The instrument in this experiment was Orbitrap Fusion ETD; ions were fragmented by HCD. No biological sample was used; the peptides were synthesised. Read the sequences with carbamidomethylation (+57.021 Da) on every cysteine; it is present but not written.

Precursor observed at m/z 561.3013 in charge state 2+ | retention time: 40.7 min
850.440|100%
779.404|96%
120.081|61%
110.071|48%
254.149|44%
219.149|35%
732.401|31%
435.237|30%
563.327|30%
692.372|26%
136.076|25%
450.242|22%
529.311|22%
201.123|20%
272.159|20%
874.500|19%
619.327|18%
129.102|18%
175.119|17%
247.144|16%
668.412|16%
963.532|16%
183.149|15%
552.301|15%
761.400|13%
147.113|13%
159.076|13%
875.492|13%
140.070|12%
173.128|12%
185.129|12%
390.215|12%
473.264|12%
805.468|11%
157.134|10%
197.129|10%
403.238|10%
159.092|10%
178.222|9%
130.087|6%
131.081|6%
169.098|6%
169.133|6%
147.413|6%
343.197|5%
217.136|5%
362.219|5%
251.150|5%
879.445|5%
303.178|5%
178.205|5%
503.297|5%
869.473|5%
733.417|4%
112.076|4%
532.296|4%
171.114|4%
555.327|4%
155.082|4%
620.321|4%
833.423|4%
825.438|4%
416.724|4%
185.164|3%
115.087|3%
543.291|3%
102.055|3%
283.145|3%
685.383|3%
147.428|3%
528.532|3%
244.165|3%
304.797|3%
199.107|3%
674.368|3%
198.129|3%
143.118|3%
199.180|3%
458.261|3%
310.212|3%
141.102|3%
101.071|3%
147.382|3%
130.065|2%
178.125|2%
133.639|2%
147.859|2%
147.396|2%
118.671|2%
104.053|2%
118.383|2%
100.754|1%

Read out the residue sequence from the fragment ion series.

The precursor at m/z 561.3013 with charge 2+ has a neutral mass of 1120.588 Da.

y ions: C-terminus first, starting mass water plus a proton (19.018):
y1 175.119: +156.101 = R
y2 303.178: +128.059 = Q
y3 450.242: +147.064 = F
y4 563.327: +113.085 = L/I
y5 692.372: +129.045 = E
y6 779.404: +87.032 = S
y7 850.440: +71.036 = A
y8 963.532: +113.092 = L/I
From the last y ion up to MH+: 158.06 = a gap that fits A + S, or G + T (order open)

b series read N-terminus first; origin at a proton (1.007):
b2 159.076: +158.069 = a gap that fits A + S, or G + T (order open)
b3 272.159: +113.083 = L/I
b4 343.197: +71.038 = A

Sequence with mass gaps: [158.069 Da]LASELFQR. Mass does not tell L from I, so L stands for either.

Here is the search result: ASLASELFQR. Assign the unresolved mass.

The gap of 158.069 is AS, calculated 158.069.
Its calculated mass is 1120.588 Da, and the precursor gives 1120.588.

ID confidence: secure
Fragment annotation:
101.071,immonium Q
102.055,immonium E
120.081,immonium F
131.081,a2
157.134,internal LA-28
159.076,b2
173.128,internal SL-28
175.119,y1
185.129,internal LA
201.123,internal SL
244.165,a3
254.149,b3-18
272.159,b3
303.178,y2
343.197,b4
416.724,y7-18^2
450.242,y3
473.264,y8-18^2
552.301,prec-18^2
563.327,y4
674.368,y5-18
692.372,y5
761.400,y6-18
779.404,y6
833.423,y7-17
850.440,y7
963.532,y8